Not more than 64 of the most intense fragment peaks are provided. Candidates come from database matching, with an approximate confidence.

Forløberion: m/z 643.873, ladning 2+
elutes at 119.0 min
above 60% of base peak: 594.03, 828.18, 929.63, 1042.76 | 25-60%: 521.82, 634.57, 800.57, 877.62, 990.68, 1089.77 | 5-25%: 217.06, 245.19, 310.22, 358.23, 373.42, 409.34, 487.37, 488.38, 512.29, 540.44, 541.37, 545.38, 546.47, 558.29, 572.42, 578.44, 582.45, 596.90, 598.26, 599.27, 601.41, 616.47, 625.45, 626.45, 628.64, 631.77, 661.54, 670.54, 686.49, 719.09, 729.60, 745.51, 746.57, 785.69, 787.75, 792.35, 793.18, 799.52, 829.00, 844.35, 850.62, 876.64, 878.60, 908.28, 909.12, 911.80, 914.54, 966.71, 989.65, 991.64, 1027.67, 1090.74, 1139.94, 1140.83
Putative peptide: MLIEAQLDLLK, probability 0.99
Molecular formula: C58H103N13O17S
Matched intensity: 40%
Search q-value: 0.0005
Organism: Bacillus subtilis
Cleavage: one end was not made by the enzyme
Residues the ladder does not order: none
What each peak is:
1042.76  y9
929.63  y8
800.57  y7
521.82  y9^2+
634.57  precursor-H2O^2+
729.60  y6
245.19  b2
488.38  y4
217.06  a2
601.41  y5
799.52  b7
1140.83  b10
358.23  b3
540.44  b5-H2O
558.29  b5
686.49  b6
578.44  y10^2+
1027.67  b9
487.37  b4
914.54  b8
373.42  y3

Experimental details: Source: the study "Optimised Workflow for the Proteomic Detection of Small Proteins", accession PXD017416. Species sampled: Bacillus subtilis subsp. subtilis str. 168. Sample details: strain: 168 trp+; material: cells; extract: trypsin digest; method: LTQ Orbitrap Elite, CID. The proteins had been digested by trypsin. Fragmentation was carried out by CID. MS2 resolution: low (0.5 m/z tolerance).